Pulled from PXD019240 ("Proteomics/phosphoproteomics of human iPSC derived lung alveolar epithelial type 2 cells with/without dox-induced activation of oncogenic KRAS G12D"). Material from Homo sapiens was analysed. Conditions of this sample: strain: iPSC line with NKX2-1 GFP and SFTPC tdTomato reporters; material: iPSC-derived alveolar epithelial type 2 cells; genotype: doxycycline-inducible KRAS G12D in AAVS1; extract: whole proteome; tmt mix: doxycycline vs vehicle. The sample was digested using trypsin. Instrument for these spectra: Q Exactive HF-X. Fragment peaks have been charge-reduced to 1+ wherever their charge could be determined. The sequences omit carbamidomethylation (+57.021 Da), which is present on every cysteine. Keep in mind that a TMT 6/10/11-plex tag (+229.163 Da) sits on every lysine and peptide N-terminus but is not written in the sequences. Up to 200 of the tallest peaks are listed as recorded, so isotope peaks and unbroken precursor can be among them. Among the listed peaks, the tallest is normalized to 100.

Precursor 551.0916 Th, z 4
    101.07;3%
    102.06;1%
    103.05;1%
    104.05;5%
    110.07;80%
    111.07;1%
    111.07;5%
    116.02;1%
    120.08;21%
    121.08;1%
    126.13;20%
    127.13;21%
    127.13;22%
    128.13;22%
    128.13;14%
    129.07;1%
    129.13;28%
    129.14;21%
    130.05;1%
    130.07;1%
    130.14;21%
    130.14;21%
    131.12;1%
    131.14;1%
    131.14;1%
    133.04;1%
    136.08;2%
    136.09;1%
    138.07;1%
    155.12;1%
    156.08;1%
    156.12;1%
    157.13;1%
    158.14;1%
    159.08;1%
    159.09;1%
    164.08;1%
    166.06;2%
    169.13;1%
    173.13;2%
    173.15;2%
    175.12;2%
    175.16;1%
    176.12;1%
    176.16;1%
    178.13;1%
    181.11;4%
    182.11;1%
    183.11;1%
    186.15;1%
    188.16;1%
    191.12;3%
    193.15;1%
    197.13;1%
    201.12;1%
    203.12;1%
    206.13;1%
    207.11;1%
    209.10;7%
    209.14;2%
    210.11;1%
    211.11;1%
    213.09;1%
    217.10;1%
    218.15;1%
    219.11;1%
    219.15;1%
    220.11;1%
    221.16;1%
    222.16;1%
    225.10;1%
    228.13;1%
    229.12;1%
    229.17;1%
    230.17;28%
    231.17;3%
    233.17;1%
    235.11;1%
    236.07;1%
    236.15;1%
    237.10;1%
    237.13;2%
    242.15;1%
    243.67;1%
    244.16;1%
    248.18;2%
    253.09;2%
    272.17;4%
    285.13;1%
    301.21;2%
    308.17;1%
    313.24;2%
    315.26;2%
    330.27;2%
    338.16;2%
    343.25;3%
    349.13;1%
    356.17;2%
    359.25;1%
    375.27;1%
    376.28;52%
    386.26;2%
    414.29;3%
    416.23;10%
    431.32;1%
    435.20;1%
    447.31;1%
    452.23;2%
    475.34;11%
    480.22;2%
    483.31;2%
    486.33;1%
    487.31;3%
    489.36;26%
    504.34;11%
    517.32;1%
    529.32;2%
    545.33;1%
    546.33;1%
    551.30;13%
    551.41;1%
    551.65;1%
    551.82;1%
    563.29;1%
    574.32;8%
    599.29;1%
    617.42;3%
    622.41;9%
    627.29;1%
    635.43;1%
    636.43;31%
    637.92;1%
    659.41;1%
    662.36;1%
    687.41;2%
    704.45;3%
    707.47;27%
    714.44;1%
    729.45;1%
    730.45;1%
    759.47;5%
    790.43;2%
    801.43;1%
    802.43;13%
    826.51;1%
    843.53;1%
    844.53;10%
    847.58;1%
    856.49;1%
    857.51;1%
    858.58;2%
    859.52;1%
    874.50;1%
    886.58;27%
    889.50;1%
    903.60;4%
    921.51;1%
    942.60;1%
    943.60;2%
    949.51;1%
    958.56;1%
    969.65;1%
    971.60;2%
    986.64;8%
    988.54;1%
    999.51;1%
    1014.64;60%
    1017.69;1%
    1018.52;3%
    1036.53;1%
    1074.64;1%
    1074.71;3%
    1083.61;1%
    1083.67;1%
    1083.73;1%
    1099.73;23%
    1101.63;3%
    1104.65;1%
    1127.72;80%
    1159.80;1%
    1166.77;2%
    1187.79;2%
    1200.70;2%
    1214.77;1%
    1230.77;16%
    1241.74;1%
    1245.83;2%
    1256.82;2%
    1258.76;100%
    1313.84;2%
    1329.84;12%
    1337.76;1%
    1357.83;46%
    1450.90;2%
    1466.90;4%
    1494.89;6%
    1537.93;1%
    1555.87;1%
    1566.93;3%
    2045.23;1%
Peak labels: immonium Q at 101.07 | immonium M at 104.05 | immonium H at 110.07 | immonium H isotope at 111.07 | immonium F at 120.08 | immonium F isotope at 121.08 | reporter at 126.13 | reporter at 127.13 | reporter at 127.13 | reporter at 128.13 | reporter at 128.13 | reporter at 129.13 | reporter at 129.14 | reporter at 130.14 | reporter at 130.14 | reporter at 131.14 | reporter at 131.14 | int(HA-CO) at 181.11 | int(HA-CO) isotope at 182.11 | int(AF-CO) at 191.12 | int(DL-CO) at 201.12 | int(HA) at 209.10 | int(VH-CO) at 209.14 | int(HA) isotope at 210.11 | int(AF) at 219.11 | int(DL) at 229.12 | whole tag at 230.17 | whole tag isotope at 231.17 | int(VH) at 237.13 | int(QL) at 242.15 | b1 at 301.21 | int(VHA) at 308.17 | int(HAF) at 356.17 | y1-NH3 at 359.25 | y1 at 376.28 | b2 at 416.23 | int(KQ) at 486.33 | y2 at 489.36 | b3 at 529.32 | y3 at 636.43 | y4 at 707.47 | int(DLKQ) at 714.44 | int(KQLM) at 730.45 | y5 at 844.53 | a4 at 858.58 | b4 at 886.58 | y6 at 943.60 | a5 at 986.64 | b5 at 1014.64 | y7 at 1074.64 | a6 at 1099.73 | b6 at 1127.72 | a7 at 1230.77 | b7-NH3 at 1241.74 | b7 at 1258.76 | a8 at 1329.84 | b8 at 1357.83 | a9 at 1466.90 | b9 at 1494.89
Ranked matches:
1. ADLKQLMVHAFIK [confident, 99%]
Formula: C94[13C]12H176N21[15N]3O23S | Theoretical neutral mass: 2200.3375 Da | Cleavages seen: 12 of 12 | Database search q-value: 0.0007 | Protein's organism: Homo sapiens